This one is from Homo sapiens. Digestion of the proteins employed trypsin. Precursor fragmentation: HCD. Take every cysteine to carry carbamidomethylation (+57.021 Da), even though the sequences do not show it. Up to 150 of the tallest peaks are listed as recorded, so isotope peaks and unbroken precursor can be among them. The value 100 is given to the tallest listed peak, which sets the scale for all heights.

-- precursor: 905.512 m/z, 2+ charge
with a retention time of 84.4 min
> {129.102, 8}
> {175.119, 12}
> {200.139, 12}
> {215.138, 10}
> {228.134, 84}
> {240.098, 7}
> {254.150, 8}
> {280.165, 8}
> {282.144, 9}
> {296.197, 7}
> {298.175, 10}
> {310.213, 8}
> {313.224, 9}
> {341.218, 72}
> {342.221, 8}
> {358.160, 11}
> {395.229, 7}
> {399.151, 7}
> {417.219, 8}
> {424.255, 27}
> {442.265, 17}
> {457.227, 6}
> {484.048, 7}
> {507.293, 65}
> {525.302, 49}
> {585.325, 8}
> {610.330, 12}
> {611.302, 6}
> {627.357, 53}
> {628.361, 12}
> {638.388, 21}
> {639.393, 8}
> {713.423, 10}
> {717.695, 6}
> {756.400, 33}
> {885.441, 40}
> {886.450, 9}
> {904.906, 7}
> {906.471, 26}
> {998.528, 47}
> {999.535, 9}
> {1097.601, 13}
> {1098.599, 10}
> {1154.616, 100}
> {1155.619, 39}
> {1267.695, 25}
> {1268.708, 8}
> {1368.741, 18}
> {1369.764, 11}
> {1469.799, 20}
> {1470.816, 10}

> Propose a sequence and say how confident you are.
(+43.01)-AILTTIGVLEEPLGNAR (prob. 99%)

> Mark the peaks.
175.119 y1, 200.139 a2, 215.138 internal LT, 228.134 b2, 313.224 a3, 341.218 b3, 342.221 b3 isotope, 417.219 y4, 424.255 b4-H2O, 442.265 b4, 525.302 b5-H2O, 610.330 y6-NH3, 627.357 y6, 628.361 y6 isotope, 638.388 b6-H2O, 639.393 b6-H2O isotope, 713.423 b7, 756.400 y7, 885.441 y8, 886.450 y8 isotope, 998.528 y9, 999.535 y9 isotope, 1097.601 y10, 1098.599 y10 isotope, 1154.616 y11, 1155.619 y11 isotope, 1267.695 y12, 1268.708 y12 isotope, 1368.741 y13, 1469.799 y14

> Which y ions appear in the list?
y1, y4, y6, y7, y8, y9, y10, y11, y12, y13 and y14.

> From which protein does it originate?
Serine/threonine-protein phosphatase 6 regulatory subunit 2 (PPP6R2, O75170), residues 327 to 343.

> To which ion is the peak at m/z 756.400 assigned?
For m/z 756.400, the assignment is y7: the last 7 residues (EPLGNAR), charge 1+.